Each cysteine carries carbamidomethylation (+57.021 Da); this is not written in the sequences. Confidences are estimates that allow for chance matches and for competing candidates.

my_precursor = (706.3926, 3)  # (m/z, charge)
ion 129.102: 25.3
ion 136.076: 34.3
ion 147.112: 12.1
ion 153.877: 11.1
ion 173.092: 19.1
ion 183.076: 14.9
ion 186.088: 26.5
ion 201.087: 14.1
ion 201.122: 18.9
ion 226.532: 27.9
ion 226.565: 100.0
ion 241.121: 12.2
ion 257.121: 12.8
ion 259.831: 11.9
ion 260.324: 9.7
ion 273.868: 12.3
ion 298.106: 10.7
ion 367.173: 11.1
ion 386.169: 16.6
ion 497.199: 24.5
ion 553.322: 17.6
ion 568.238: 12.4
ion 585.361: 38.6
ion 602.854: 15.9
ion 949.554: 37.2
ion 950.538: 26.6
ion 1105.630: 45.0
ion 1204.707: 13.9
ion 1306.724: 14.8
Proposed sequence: EAGQEAIITVGVGGLHPEIVK (fairly confident)
Modifications: none
Formula: C94H157N25O30
Matched intensity: 59%
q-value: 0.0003
Neutral mass: 2116.156 Da
Peak identities: 147.112 [y1]; 585.361 [y5]; 949.554 [y9]; 1105.630 [y11]; 553.322 [y11^2]; 1204.707 [y12]; 602.854 [y12^2]; 201.087 [b2]; 386.169 [b4]; 129.102 [y1-H2O]; 950.538 [y19-NH3^2]; 183.076 [b2-H2O]; 497.199 [b5-H2O]; 568.238 [b6-H2O]; 173.092 [a2]; 186.088 [int(GQ)]; 201.122 [int(TV)]

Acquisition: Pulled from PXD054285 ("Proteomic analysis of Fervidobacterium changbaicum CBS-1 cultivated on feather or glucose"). Sampled organism(s): Fervidobacterium changbaicum. Conditions of this sample: strain: CBS-1; genome: CP026721. Proteins were digested with trypsin. MS instrument: Orbitrap Exploris 480.